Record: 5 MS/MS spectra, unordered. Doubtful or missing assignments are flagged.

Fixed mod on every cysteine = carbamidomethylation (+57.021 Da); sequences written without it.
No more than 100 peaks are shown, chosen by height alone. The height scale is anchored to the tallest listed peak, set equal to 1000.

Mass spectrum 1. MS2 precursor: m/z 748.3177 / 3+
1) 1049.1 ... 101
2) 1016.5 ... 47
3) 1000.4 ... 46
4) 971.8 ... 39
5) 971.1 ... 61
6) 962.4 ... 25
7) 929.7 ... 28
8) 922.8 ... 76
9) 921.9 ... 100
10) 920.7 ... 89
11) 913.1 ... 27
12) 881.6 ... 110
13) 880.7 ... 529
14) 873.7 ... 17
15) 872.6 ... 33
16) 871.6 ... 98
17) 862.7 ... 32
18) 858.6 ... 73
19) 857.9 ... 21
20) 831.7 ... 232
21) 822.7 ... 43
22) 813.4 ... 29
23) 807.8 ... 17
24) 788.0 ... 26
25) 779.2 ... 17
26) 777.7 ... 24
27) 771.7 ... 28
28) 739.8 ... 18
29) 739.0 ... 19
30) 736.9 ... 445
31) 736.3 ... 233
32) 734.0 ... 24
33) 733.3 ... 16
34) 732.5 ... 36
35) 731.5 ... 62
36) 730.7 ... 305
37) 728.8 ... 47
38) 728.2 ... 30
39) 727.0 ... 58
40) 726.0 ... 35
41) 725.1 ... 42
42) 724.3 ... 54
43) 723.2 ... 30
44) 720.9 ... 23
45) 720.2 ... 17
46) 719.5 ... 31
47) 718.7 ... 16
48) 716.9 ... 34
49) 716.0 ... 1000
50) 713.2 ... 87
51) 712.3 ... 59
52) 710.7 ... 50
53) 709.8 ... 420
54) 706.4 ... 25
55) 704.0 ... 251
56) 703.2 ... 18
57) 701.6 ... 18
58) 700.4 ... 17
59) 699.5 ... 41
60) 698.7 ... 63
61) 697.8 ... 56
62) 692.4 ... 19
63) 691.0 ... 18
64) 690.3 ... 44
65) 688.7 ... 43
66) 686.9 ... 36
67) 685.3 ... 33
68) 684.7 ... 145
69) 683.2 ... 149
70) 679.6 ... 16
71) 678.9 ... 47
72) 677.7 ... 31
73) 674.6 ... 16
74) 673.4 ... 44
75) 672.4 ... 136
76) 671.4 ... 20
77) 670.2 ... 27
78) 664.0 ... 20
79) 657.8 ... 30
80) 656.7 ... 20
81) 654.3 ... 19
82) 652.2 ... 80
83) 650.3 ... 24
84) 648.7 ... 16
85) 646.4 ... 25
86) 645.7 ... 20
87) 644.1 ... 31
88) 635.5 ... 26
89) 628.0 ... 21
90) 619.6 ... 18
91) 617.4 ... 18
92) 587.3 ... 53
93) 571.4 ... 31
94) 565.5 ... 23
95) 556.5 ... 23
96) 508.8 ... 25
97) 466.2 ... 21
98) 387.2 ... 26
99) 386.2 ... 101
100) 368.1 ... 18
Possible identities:
1. SSQT[+79.9663]PSPSHS[+79.9663]ASASVTSSLHK: very weak, 20%
2. SSQTPS[+79.9663]PSHS[+79.9663]ASASVTSSLHK: very weak, 20%
3. SSQT[+79.9663]PSPS[+79.9663]HSASASVTSSLHK: very weak, 15%
4. SSQTPS[+79.9663]PS[+79.9663]HSASASVTSSLHK: very weak, 15%
The fragments leave the site open.
Precursor neutral mass: 2241.931 Da
Identified fragments under the best match: b4-H3PO4 or y7++ 386.2 | y5 571.4 | y6 672.4 | y6 isotope 673.4 | precursor-H3PO4+++ 716.0 | b14++ 736.9 | b16-H3PO4++ 788.0 | y8 858.6 | y17-H2O++ or b17-H2O++ 871.6 | y17++ or b17++ 880.7 | y18-H3PO4++ 921.9 | y10 1016.5 | b20++ 1049.1

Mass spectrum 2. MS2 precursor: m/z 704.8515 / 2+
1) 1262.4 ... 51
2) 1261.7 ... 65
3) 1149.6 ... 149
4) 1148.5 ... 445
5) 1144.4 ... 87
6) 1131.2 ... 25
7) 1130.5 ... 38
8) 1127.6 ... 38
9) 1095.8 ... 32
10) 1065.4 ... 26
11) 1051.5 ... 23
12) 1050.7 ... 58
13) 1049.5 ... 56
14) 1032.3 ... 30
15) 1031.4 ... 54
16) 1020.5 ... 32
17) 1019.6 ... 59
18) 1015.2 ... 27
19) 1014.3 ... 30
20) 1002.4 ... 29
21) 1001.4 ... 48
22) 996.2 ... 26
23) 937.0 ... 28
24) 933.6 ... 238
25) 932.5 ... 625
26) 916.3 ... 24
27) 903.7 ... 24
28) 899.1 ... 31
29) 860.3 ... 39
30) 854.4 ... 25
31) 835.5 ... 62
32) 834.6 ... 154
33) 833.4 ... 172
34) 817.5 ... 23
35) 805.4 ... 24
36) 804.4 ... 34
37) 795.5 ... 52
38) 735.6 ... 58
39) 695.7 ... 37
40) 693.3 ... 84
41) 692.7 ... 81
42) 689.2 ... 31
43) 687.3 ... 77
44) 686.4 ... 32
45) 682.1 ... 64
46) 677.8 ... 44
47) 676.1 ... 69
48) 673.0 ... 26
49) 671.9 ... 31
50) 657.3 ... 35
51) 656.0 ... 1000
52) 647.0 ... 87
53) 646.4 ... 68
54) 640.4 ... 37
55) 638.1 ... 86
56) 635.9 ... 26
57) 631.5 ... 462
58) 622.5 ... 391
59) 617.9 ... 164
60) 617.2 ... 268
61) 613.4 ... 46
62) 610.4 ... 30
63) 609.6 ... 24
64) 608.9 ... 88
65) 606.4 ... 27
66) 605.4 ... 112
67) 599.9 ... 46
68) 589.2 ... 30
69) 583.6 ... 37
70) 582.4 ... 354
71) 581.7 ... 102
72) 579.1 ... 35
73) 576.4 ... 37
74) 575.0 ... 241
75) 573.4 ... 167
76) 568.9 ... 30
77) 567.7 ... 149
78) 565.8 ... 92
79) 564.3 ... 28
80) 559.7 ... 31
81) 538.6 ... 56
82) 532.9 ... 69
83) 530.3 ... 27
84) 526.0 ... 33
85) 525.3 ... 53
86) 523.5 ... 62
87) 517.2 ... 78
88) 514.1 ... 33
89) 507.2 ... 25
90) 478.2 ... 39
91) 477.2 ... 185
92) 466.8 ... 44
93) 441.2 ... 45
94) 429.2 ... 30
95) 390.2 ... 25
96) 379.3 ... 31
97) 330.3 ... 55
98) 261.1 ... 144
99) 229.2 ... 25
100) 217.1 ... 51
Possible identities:
1. VPS[+79.9663]LKDLVSELE: very strong, 99%
Monoisotopic mass: 1407.6898 Da
Cleavages seen: 6 of 11
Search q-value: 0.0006
Precursor neutral mass: 1407.688 Da
Identified fragments: y2 261.1 | b4-H3PO4 379.3 | y3 390.2 | y4 or b4 477.2 | b5-H3PO4 507.2 | b10++ 575.0 | y5 576.4 | b11-H3PO4++ 582.4 | b5 605.4 | b6-H3PO4 or b11-H2O++ 622.5 | b11++ 631.5 | precursor-H3PO4++ 656.0 | y7 804.4 | b7 833.4 | y8 932.5 | y8 isotope 933.6 | b9-H2O 1001.4 | b9 1019.6 | b9 isotope 1020.5 | b10-H2O 1130.5 | b10 1148.5 | b10 isotope 1149.6 | b11 1261.7

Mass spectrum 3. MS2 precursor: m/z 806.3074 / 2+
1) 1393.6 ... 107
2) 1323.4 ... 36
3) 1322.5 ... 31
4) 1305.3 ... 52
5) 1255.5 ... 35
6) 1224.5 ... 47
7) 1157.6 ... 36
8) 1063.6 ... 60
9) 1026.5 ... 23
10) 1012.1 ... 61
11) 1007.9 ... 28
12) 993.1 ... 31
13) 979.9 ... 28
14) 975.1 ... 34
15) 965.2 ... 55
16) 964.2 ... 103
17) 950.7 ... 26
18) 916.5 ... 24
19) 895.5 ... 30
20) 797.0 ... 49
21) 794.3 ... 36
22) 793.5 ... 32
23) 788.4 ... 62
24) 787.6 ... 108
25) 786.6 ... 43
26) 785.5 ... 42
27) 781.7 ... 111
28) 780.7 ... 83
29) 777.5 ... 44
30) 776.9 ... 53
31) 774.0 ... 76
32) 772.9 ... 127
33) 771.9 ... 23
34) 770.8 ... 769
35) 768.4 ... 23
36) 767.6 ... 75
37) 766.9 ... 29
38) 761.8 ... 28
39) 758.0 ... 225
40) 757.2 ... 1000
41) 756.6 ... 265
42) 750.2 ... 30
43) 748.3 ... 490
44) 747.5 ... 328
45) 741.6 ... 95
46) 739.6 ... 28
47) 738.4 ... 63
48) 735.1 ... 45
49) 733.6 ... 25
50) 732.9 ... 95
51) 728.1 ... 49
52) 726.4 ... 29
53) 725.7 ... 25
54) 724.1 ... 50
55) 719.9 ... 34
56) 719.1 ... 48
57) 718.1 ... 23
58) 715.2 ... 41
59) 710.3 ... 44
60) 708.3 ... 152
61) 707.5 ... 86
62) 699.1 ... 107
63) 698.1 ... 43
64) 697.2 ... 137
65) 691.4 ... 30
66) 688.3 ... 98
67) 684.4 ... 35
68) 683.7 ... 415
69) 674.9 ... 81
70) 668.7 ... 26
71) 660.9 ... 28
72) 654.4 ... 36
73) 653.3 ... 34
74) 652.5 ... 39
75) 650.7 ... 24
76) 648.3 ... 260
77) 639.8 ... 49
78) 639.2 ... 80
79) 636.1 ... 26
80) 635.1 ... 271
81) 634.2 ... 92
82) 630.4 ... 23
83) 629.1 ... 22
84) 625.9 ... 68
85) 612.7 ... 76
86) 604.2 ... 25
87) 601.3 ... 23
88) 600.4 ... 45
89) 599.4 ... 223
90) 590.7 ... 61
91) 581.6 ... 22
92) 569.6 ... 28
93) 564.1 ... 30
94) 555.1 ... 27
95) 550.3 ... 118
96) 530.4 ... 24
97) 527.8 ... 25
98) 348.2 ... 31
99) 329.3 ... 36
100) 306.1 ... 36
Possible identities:
1. VDAASRS[+79.9663]QS[+79.9663]PYAAE: strong, 85%
2. VDAAS[+79.9663]RSQS[+79.9663]PYAAE: very weak, 15%
The fragments leave the site open.
Monoisotopic mass: 1610.6015 Da
Cleavages seen: 6 of 13
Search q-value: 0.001
Organism: Arabidopsis thaliana
Precursor neutral mass: 1610.600 Da
Identified fragments under the best match: y5 550.3 | b12-H3PO4++ 648.3 | b13-H3PO4++ 683.7 | b12++ 697.2 | y12++ or y6-H2O 699.1 | b13++ 732.9 | y7-H3PO4 747.5 | b7-NH3 750.2 | precursor-H3PO4++ 757.2 | b8 895.5 | b9-H3PO4 964.2 | b9-H3PO4 isotope 965.2 | y10-H3PO4 1157.6 | b11-H3PO4 1224.5 | y10 1255.5 | b11 1322.5 | b12 1393.6

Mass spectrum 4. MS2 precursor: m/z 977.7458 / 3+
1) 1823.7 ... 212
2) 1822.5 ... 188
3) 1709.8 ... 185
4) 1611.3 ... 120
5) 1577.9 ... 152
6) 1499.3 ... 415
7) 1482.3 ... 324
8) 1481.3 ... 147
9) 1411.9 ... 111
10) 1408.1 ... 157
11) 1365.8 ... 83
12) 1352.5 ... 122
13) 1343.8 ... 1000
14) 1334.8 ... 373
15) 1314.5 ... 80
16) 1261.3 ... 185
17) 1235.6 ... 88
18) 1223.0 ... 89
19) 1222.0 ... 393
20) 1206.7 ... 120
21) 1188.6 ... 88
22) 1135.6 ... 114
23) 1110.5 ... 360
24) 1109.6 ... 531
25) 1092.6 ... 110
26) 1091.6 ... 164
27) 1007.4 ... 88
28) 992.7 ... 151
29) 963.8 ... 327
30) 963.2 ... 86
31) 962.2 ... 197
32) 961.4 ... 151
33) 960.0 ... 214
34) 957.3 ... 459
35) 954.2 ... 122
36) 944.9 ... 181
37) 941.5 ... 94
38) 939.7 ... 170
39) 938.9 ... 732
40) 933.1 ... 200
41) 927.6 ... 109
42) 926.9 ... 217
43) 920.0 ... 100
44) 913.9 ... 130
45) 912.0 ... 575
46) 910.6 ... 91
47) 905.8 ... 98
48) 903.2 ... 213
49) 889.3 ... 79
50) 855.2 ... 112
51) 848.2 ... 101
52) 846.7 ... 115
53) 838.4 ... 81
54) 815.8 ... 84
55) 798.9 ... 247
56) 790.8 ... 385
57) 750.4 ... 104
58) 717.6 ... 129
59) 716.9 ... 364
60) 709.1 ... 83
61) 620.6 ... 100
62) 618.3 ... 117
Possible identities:
1. QGY[+79.9663]SFSEQDDDFPLIFDTQENEKV: moderate, 75%
2. QGYS[+79.9663]FSEQDDDFPLIFDTQENEKV: very weak, 10%
3. QGYSFS[+79.9663]EQDDDFPLIFDTQENEKV: very weak, 5%
The fragments leave the site open.
Precursor neutral mass: 2930.216 Da
Identified fragments under the best match: y5 618.3 | y12++ 716.9 | b12++ 750.4 | y13++ 790.8 | b13++ 798.9 | y14++ 848.2 | b14++ 855.2 | y15++ 905.8 | b15++ 912.0 | y8 962.2 | y8 isotope 963.2 | y18++ 1091.6 | y9 1109.6 | y9 isotope 1110.5 | b20++ 1222.0 | b22++ 1343.8 | b12 1499.3 | b15 1822.5 | b15 isotope 1823.7

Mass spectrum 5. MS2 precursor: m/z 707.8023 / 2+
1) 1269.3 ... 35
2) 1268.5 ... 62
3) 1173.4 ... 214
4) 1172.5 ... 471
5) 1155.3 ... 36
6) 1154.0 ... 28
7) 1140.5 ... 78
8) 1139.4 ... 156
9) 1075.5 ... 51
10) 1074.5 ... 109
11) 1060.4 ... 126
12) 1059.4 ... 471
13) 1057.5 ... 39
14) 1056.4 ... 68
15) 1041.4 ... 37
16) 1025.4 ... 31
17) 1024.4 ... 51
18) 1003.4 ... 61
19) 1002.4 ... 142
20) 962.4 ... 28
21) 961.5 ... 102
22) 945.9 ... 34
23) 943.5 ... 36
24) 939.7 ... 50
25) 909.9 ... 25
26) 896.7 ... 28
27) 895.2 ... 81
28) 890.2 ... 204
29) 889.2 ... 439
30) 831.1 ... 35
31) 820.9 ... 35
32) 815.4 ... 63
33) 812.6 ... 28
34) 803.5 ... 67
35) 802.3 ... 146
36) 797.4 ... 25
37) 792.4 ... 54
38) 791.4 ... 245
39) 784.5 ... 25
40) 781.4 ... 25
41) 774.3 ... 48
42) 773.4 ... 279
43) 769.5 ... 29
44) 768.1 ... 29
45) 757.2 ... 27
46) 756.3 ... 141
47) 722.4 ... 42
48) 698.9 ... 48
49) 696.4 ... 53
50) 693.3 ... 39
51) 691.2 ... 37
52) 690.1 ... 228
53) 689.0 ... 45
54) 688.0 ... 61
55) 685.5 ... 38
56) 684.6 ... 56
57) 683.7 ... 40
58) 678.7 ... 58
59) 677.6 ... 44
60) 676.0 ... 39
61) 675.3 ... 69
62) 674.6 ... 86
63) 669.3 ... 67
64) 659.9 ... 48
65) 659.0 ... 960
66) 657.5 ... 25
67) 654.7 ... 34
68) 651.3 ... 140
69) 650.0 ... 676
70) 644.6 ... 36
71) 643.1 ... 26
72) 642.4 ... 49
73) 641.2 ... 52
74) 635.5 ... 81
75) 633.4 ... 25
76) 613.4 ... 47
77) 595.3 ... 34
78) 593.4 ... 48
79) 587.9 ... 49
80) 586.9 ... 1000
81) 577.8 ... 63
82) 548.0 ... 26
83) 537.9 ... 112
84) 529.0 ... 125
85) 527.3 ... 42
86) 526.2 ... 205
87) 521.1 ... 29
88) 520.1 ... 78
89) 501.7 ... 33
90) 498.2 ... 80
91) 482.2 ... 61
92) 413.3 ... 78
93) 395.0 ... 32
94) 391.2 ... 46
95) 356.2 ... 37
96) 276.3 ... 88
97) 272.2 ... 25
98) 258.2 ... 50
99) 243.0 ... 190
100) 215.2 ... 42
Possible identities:
1. IELGLSS[+79.9663]DEDEK: weak, 50%
2. IELGLS[+79.9663]SDEDEK: weak, 45%
The fragments leave the site open.
Precursor neutral mass: 1413.590 Da
Identified fragments under the best match: a2 215.2 | b2 243.0 | y2-H2O 258.2 | y2 276.3 | b3 356.2 | y3 391.2 | b4 413.3 | a5 498.2 | b5 526.2 | b5 isotope 527.3 | y10-H3PO4++ 537.9 | y10++ 586.9 | b6-H2O 595.3 | b6 613.4 | y5 635.5 | y11++ 651.3 | precursor-H3PO4++ 659.0 | y7-H3PO4 791.4 | y7-H3PO4 isotope 792.4 | b8-H3PO4 797.4 | y6 802.3 | y6 isotope 803.5 | y7 889.2 | y7 isotope 890.2 | b8 895.2 | y9-H3PO4 961.5 | y9-H3PO4 isotope 962.4 | y8 1002.4 | y8 isotope 1003.4 | b9 1024.4 | b9 isotope 1025.4 | y9 1059.4 | y9 isotope 1060.4 | y10-H3PO4 1074.5 | y10-H3PO4 isotope 1075.5 | b10 1139.4 | b10 isotope 1140.5 | y10 1172.5 | y10 isotope 1173.4 | b11 1268.5 | b11 isotope 1269.3

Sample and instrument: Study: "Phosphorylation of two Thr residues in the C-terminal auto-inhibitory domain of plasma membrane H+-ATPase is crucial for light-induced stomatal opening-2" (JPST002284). Taxon: Arabidopsis thaliana. The protease used was trypsin. The mass spectrometer was LTQ Orbitrap. Fragment masses are of low resolution, good to about 0.5 m/z.